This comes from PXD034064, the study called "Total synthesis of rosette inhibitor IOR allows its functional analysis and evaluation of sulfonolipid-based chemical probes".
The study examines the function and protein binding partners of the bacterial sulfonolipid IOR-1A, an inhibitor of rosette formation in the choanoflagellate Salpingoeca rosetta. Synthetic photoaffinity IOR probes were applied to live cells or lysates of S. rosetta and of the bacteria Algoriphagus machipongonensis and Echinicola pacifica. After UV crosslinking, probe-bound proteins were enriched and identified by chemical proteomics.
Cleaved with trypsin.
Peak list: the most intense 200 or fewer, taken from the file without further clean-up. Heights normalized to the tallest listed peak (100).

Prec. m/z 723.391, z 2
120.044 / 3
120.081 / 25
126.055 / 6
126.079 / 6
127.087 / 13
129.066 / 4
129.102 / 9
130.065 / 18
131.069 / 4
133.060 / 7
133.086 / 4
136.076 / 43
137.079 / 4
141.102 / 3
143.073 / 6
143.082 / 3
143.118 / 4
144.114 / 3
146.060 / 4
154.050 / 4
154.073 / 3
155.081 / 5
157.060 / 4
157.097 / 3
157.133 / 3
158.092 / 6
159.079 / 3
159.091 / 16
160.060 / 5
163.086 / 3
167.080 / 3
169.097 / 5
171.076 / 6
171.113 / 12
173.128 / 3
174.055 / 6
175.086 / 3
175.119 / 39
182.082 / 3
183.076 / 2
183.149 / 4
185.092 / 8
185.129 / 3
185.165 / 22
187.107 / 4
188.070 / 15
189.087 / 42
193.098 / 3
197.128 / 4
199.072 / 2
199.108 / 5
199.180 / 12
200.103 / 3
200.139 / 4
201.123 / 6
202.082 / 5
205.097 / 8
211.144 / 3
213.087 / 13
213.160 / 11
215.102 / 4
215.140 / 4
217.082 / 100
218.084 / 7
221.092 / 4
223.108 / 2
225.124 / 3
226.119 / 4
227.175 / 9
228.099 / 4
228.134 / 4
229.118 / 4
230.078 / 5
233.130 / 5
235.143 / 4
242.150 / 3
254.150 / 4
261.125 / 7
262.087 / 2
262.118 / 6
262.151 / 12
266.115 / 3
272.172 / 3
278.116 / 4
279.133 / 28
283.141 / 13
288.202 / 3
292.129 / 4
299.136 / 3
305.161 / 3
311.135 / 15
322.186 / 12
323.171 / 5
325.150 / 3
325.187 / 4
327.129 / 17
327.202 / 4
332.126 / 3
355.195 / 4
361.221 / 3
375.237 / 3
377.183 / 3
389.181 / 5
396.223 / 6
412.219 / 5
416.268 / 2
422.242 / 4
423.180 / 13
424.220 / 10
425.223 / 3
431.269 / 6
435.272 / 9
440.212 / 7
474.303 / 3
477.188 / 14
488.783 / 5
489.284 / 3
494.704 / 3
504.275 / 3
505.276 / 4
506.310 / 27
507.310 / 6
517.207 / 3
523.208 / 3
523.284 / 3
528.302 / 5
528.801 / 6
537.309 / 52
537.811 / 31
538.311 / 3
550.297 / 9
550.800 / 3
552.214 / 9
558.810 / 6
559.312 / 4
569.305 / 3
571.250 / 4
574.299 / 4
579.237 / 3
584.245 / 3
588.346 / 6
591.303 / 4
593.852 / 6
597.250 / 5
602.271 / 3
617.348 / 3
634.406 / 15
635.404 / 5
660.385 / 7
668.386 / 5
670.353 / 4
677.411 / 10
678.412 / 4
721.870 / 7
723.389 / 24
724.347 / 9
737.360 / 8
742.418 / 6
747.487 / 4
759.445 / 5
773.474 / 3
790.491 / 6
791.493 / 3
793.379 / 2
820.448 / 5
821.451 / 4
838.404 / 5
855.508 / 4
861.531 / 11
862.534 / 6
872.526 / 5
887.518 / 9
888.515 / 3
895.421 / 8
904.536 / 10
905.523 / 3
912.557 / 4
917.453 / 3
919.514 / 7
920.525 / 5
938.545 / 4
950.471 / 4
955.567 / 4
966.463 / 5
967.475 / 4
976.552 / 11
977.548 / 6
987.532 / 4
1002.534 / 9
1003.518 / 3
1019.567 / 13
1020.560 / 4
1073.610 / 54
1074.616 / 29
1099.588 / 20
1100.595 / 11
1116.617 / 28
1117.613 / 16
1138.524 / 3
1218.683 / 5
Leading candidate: none found